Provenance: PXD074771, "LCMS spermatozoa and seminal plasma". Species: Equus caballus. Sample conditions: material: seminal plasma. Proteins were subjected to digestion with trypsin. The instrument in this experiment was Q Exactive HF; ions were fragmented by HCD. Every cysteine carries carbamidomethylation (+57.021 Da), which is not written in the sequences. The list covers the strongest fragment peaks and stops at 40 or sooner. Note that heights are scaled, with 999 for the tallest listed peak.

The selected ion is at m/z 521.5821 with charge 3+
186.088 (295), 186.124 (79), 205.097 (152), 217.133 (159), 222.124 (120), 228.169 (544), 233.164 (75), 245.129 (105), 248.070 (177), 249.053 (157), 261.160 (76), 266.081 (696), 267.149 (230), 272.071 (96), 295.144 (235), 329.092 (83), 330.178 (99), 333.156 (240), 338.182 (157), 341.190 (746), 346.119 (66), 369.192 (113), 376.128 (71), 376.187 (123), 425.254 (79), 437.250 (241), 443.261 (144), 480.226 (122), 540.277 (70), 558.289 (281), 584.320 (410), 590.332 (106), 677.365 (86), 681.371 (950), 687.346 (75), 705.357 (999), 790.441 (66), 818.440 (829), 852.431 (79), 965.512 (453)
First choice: SGGKLDFLFFGQCS
Estimated confidence: very high
Chemical formula: C71H103N17O21S
Monoisotopic mass: 1561.7235 Da
Precursor error: +0.6 ppm
Explained intensity: 58%
Bond coverage: 7 of 13
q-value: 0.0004
Protein's organism: Equus caballus
Peak identities: 705.357 is b7 | 818.440 is b8 | 266.081 is y2 | 965.512 is b9 | 186.088 is GQ internal | 558.289 is b6 | 333.156 is FGQ internal | 295.144 is FF internal | 267.149 is FF-CO internal | 248.070 is y2-H2O | 205.097 is FG internal | 443.261 is b5 | 376.187 is LDF internal | 480.226 is FFGQ internal | 330.178 is b4 | 677.365 is a7 | 425.254 is b5-H2O | 186.124 is GK internal | 261.160 is FL internal | 687.346 is b7-H2O | 233.164 is FL-CO internal | 376.128 is y3-H2O | 540.277 is b6-H2O | 346.119 is GQC internal